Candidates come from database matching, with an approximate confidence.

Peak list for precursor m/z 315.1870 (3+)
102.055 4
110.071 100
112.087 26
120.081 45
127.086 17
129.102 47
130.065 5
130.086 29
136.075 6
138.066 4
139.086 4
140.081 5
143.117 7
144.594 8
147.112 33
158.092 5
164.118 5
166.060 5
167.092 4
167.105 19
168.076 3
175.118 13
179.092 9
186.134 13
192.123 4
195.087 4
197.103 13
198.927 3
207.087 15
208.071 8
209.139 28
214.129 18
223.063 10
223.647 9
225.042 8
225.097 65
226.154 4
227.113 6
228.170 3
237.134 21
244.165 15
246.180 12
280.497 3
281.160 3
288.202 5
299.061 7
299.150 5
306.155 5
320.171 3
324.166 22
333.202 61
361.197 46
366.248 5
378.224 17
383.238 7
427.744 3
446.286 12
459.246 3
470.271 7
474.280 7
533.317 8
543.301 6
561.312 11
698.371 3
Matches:
1) [Carbamidomethyl]-RFISHVK, weak, 60%
Measured neutral mass: 942.539 Da
What each peak is: y1 at 147.11; y2 at 246.18; y3 at 383.24; y3++ at 192.12; y4 at 470.27; b1 at 214.13; b2 at 361.20; b3 at 474.28; b4 at 561.31; b4++ at 281.16; b5 at 698.37; y1-H2O at 129.10; y1-NH3 at 130.09; y2-H2O at 228.17; b4-H2O at 543.30; a1 at 186.13; a2 at 333.20; a3 at 446.29; a4 at 533.32; int. SH-CO at 197.10; int. SH-H2O at 207.09; int. HV-CO at 209.14; int. SH at 225.10; int. HV at 237.13; int. SHV-H2O at 306.16; int. SHV at 324.17; immonium H at 110.07; immonium R-NH3 at 112.09; immonium F at 120.08

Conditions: Sampled organism(s): Rattus norvegicus. The sample: method: nanoLC-MS/MS, data-dependent acquisition, label-free. The proteins were cleaved with trypsin.